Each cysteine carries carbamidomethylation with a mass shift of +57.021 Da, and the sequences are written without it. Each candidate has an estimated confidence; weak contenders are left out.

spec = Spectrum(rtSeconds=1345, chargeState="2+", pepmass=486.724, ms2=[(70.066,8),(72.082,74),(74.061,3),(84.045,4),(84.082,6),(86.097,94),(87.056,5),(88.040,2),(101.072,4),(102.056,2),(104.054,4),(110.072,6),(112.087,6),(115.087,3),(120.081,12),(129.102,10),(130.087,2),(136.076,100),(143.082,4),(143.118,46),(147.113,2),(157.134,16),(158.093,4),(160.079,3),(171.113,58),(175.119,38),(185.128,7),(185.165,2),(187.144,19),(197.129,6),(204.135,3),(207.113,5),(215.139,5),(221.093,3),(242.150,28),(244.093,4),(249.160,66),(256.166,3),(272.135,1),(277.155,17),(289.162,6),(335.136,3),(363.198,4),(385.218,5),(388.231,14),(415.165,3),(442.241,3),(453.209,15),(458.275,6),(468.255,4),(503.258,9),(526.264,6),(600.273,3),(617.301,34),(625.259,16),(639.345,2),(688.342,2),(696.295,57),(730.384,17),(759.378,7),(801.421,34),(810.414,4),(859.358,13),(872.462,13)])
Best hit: LYAGDYDR [confident, 99%]
PTMs: none | Intensity explained: 45% | Bond coverage: 5 of 7 | Neutral mass: 971.433 Da | Order not fixed by the main ion series: G4-D5, Y6-D7
Identified fragments: {"imm L/I": 86.097, "imm D": 88.040, "imm R-NH3": 112.087, "imm Y": 136.076, "y1-NH3": 158.093, "y1": 175.119, "internal-AGD": 244.093, "a2": 249.160, "y2-H2O": 272.135, "b2": 277.155, "y3": 453.209, "y5": 625.259, "y6": 696.295, "y7": 859.358}
Apparently also in the isolation window: VAALNDVNR (2+, m/z 486.27): b2 171.113, b3 242.150, y2 289.162, y3 388.231, y4 503.258, y5 617.301, y6 730.384, y7 801.421, y8 872.462

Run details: The material is from Paracoccus denitrificans PD1222. The study asks how marine Proteobacteria assimilate glyoxylate derived from glycolate, and proposes the β-hydroxyaspartate cycle. The proteome of Paracoccus denitrificans grown on glycolate was compared with growth on succinate, with four replicate cultures per carbon source. Mid-exponential cells in minimal medium with succinate or glycolate; SDS lysis with heat and sonication, TCEP reduction, iodoacetamide alkylation, SP3 cleanup, trypsin digestion, C18 desalting; LC-MS/MS on Q Exactive. Experimental condition: strain: PD1222; material: cells; time: mid-exponential phase; extract: SDS lysate, tryptic peptides (SP3). The peptides result from digestion with trypsin. Note that the instrument was Q Exactive.